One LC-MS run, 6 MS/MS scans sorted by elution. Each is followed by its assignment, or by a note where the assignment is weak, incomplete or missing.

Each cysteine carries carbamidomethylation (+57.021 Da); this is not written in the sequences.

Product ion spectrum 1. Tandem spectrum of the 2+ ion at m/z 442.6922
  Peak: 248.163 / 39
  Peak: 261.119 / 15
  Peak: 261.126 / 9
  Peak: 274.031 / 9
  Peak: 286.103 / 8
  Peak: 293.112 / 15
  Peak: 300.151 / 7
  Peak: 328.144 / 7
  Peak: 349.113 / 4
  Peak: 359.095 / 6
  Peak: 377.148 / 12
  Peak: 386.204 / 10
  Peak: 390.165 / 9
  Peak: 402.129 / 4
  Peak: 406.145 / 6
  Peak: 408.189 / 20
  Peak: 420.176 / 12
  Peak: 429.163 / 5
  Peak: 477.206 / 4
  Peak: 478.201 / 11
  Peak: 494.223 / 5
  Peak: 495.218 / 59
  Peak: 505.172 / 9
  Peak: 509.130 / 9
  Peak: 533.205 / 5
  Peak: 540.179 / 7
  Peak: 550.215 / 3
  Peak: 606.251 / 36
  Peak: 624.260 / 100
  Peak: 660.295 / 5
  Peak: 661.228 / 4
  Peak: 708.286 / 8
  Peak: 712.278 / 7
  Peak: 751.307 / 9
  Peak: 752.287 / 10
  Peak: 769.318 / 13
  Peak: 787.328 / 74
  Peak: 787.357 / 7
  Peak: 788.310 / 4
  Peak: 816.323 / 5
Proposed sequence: PYESCTK, 0.98
Modified residues: only the fixed ones | Theoretical neutral mass: 883.3746 Da | Precursor error: -5.3 ppm | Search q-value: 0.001 | Species: Bos taurus | Peptide ends: one end was not made by the enzyme
Fragment annotation: y5 at 624.260; y6 at 787.328; y4 at 495.218; y2 at 248.163; y5-H2O at 606.251; y3 at 408.189; YE internal at 293.112; y6-H2O at 769.318; y4-NH3 at 478.201; b2 at 261.126; b3 at 390.165; b4 at 477.206

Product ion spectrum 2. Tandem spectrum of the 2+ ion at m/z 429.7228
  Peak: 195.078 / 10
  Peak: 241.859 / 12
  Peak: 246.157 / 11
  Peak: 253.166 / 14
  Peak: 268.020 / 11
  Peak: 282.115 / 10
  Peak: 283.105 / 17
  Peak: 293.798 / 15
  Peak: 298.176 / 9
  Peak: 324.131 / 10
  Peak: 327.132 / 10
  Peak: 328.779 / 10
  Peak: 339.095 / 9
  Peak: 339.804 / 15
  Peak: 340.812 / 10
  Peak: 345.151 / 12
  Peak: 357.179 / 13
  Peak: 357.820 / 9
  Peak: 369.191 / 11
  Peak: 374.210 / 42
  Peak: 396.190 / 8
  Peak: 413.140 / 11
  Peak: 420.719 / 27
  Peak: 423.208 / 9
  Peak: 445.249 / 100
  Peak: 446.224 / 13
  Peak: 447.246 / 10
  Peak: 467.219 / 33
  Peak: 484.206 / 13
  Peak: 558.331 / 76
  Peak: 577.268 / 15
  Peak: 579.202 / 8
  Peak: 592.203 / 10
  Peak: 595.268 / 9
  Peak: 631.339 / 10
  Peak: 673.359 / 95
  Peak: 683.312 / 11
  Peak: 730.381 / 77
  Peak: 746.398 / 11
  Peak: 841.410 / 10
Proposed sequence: QGDIAQAR, 0.99
Modified residues: none | Theoretical neutral mass: 857.4355 Da | Precursor error: -5.2 ppm | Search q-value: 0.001 | Species: Bos taurus | Peptide ends: one end was not made by the enzyme
Fragment annotation: y4 at 445.249; y6 at 673.359; y7 at 730.381; y5 at 558.331; y3 at 374.210; b5-H2O at 467.219; precursor-H2O^2+ at 420.719; b3-H2O at 283.105; y7-NH3^2+ at 357.179; y2 at 246.157; b4-H2O at 396.190

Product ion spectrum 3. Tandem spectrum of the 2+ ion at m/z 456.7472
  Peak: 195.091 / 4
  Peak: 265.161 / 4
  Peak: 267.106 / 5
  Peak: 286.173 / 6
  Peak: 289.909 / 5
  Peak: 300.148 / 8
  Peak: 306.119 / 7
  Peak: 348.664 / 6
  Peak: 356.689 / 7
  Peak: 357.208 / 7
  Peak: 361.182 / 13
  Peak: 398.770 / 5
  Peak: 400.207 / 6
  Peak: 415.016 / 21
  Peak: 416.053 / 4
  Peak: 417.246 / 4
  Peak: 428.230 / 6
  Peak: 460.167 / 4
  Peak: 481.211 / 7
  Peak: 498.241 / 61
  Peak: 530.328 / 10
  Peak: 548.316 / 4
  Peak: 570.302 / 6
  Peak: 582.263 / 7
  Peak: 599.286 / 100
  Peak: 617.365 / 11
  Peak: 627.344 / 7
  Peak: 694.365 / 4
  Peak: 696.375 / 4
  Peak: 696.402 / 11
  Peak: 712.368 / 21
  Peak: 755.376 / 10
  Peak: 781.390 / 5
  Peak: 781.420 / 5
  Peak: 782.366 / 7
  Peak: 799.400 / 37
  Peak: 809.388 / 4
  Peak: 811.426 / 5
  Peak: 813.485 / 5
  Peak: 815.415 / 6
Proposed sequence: LSLTHEGR, 0.99
Modified residues: none | Theoretical neutral mass: 911.4825 Da | Precursor error: -2.9 ppm | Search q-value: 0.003 | Species: Bos taurus | Peptide ends: one end was not made by the enzyme
Fragment annotation: y5 at 599.286; y4 at 498.241; y7 at 799.400; y6 at 712.368; y3 at 361.182; y5^2+ at 300.148; y4-NH3 at 481.211; y5-NH3 at 582.263; y6^2+ at 356.689; y7^2+ at 400.207; y7-H2O at 781.390; HE internal at 267.106; y6-H2O at 694.365

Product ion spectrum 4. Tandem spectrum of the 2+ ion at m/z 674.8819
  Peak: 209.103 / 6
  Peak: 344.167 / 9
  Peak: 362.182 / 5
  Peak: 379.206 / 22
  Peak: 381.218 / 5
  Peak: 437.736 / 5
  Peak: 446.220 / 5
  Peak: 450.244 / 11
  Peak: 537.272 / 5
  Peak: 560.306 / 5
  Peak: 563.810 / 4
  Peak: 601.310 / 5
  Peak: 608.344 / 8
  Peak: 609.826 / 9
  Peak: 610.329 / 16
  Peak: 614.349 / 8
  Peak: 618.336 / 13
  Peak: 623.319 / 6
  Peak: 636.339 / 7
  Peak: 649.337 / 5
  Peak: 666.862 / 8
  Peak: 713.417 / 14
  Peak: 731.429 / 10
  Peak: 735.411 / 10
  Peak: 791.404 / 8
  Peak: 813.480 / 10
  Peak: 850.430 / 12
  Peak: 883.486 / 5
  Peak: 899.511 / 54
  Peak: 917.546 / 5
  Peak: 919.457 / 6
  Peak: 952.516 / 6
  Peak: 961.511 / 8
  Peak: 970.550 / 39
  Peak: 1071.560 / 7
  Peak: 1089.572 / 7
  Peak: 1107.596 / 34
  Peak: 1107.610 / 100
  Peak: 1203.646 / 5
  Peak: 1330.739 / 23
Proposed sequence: IQHASVVDS[Dehydrated]LGLK, 0.70 or IQHASVVD[Dehydrated]SLGLK, 0.15
Species: Bos taurus
Fragment annotation (top candidate): y11 at 1107.610; y9 at 899.511; y10 at 970.550; b3 at 379.206; y7 at 713.417; y12^2+ at 618.336; b8 at 850.430; b4 at 450.244; b7 at 735.411; y12-NH3^2+ at 609.826; y6 at 614.349; a6 at 608.344; b11-H2O at 1071.560; b6 at 636.339; b11 at 1089.572; HA internal at 209.103; b9 at 919.457; b3-NH3 at 362.182; b5 at 537.272

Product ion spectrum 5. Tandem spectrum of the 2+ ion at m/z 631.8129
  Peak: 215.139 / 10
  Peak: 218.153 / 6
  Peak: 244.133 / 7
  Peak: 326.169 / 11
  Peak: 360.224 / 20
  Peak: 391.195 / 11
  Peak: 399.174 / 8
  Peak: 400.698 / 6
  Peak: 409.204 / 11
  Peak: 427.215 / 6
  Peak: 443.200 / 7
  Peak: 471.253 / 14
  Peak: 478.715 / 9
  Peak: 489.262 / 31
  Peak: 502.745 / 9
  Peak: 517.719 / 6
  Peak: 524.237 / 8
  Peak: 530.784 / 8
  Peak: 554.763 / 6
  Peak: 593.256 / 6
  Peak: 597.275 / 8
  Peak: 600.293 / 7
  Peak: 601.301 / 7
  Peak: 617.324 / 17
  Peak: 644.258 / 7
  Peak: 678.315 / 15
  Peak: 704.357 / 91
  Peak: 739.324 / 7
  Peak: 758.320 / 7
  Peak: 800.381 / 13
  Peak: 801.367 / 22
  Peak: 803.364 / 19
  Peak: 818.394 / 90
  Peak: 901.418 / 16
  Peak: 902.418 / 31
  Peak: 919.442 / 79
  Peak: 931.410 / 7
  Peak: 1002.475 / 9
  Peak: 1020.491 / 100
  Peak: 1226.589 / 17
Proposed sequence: EITTNSQEAAAK, 0.99
Modified residues: none | Theoretical neutral mass: 1261.6150 Da | Precursor error: -3.0 ppm | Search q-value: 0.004 | Species: Bos taurus | Peptide ends: one end was not made by the enzyme
Fragment annotation: y10 at 1020.491; y7 at 704.357; y8 at 818.394; y9 at 919.442; y9-NH3 at 902.418; y5 at 489.262; y8-NH3 at 801.367; y4 at 360.224; y6 at 617.324; y5-H2O at 471.253; y8-H2O at 800.381; b3-H2O at 326.169; a2 at 215.139; y10-H2O at 1002.475; y6-NH3 at 600.293; b4-H2O at 427.215; y2 at 218.153; y8-H2O^2+ at 400.698

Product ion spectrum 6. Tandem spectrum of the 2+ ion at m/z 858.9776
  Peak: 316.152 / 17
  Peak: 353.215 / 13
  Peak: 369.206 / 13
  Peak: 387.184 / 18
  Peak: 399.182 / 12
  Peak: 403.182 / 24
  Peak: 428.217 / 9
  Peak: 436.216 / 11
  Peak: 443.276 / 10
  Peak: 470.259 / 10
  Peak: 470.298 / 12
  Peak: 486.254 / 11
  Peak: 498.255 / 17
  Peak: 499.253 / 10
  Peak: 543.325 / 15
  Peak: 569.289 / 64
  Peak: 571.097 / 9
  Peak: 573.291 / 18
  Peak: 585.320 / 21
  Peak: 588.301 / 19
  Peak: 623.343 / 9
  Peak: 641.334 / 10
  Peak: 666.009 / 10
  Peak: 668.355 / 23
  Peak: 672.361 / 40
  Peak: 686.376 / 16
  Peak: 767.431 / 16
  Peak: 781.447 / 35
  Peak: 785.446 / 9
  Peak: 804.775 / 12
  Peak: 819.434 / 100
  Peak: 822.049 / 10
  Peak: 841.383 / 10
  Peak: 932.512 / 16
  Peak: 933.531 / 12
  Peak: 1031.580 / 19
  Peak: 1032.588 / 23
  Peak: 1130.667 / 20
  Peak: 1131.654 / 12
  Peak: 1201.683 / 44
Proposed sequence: TVSDLAVVLFET[Dehydrated]ATLR, 0.45 or TVSDLAVVLFETAT[Dehydrated]LR, 0.45
Species: Bos taurus
Fragment annotation (top candidate): y7 at 819.434; b6-H2O at 569.289; y11 at 1201.683; y6 at 672.361; b4 at 403.182; y9 M+1 at 1032.588; b7-H2O at 668.355; y10 at 1130.667; y9 at 1031.580; SDLA internal at 387.184; b5-H2O at 498.255; SDL internal at 316.152; y8 at 932.512; b8-H2O at 767.431; b7 at 686.376; y5 at 543.325; b8 at 785.446

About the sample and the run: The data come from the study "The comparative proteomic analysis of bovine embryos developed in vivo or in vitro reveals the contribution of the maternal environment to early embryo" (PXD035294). Organism: Bos taurus. The study compares the proteome of bovine embryos developed in vivo (recovered from superovulated, inseminated donors) with embryos produced in vitro, to assess the maternal contribution to early development. Pools of 4 grade-1 embryos at five stages (4-6 cell, 8-12 cell, morula, compact morula, blastocyst) were analysed by label-free quantitative nanoLC-MS/MS, with 3-4 pools per origin and stage. Pools of 4 embryos lysed and digested with trypsin/LysC using the PreOmics iST kit; one embryo equivalent loaded on an Aurora C18 column, 120 min nanoElute gradient, timsTOF Pro PASEF DDA, spectral-count label-free quantification. Sample details: material: pool of 4 embryos; time: 4-6 cell stage. The sample was digested using trypsin. The peptides were measured on timsTOF.